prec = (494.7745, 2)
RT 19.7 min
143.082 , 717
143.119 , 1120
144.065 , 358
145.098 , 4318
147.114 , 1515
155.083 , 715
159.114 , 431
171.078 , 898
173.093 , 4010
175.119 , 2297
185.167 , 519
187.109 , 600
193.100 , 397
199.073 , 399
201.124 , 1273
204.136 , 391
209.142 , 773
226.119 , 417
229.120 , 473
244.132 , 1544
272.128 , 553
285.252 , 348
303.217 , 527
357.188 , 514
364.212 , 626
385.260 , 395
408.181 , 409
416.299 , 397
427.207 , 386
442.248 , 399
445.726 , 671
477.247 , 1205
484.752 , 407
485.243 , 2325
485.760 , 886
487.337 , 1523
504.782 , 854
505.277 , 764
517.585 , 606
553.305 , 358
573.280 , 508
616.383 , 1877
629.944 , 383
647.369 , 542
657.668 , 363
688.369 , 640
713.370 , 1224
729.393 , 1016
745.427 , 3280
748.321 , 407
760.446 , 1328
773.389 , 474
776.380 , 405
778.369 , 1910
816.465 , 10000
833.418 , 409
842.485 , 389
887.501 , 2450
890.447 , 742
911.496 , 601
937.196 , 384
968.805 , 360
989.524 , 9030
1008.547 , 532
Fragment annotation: 147.114 (y(1)); 303.217 (y(2)); 416.299 (y(3)); 487.337 (y(4)); 616.383 (y(5)); 745.427 (y(6)); 816.465 (y(7)); 887.501 (y(8)); 173.093 (b(2)); 244.132 (b(3)); 364.212 (y(6)-H2O++); 155.083 (b(2)-H2O); 226.119 (b(3)-H2O); 145.098 (a(2)); 143.082 (internal-AA); 272.128 (internal-AAE)
Candidate: TAAEEALRK, 99%
Modified residues: none; Monoisotopic mass: 987.5349 Da; Precursor mass error: -0.5 ppm; Cleavages seen: 8 of 8; Protein: Laminin subunit gamma-1 (LAMC1, P11047)

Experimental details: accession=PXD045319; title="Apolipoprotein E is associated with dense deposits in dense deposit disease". Biological source: Homo sapiens. Sample details: material: laser-microdissected glomeruli (FFPE kidney biopsy); clinical group: C3 glomerulonephritis. Digest: trypsin.